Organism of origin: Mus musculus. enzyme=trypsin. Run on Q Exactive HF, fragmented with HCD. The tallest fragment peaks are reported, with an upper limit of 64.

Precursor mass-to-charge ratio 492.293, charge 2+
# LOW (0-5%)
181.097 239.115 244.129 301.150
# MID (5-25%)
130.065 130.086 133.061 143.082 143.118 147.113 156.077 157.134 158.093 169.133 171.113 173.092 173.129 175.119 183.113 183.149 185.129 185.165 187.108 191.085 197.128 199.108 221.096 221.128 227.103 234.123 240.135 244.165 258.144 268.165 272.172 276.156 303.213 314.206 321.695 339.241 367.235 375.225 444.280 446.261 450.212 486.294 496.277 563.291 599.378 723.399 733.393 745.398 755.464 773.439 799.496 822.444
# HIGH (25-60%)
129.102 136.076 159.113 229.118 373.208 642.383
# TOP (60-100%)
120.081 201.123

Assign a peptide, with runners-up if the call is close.
- DIIPVAVEK, probability 0.99

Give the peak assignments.
147.113: y1 +K
276.156: y2 +E
375.225: y3 +V
446.261: y4 +A
642.383: y6 +PV
321.695: y6^2
755.464: y7 +I
229.118: b2 +DI
129.102: y1-18
130.086: y1-17
258.144: y2-18
201.123: a2
314.206: a3
268.165: int(PVA)
367.235: int(PVAV)
496.277: int(PVAVE)

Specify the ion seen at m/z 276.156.
Identity of m/z 276.156: y2 - the last 2 residues (EK), charge 1+.

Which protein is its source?
Carboxylesterase 1F (Ces1f, Q91WU0), residues 392 to 400.

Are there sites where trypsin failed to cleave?
None.